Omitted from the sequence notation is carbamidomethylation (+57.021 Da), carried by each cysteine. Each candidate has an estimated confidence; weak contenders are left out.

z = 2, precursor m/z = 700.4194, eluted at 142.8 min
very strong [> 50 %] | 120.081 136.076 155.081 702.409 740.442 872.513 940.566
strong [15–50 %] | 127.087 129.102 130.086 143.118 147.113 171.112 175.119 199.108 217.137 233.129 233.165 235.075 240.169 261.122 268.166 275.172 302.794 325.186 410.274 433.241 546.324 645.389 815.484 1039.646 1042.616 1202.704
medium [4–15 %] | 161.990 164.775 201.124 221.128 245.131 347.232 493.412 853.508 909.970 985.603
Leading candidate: IFPGIGLGVIASGAK
Confidence: 99%
Mods: none | Error: +0.5 ppm | Bonds covered: 10 of 14 | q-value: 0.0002 | Protein's organism: Proteus mirabilis | Observed mass: 1398.824 Da | Residues the ladder does not order: I1-P3, A11-S12, G13-A14
Explained peaks: imm F (120.081), y1-H2O (129.102), y1-NH3 (130.086), y1 (147.113), y2-NH3 (201.124), a2 (233.165), internal PGI (268.166), y3 (275.172), internal PGIG (325.186), y5 (433.241), y6 (546.324), y7 (645.389), y8 (702.409), y9 (815.484), y10 (872.513), y11 (985.603), y12 (1042.616)

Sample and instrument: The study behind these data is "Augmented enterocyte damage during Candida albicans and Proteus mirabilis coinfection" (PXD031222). Organisms in this study: Candida albicans and Proteus mirabilis HI4320. Sample conditions: strain: HI4320; medium: KBM cell culture medium; treatment: none (unconditioned medium); time: 5 h. Peptides were produced with trypsin as the protease. The instrument used was Q Exactive HF.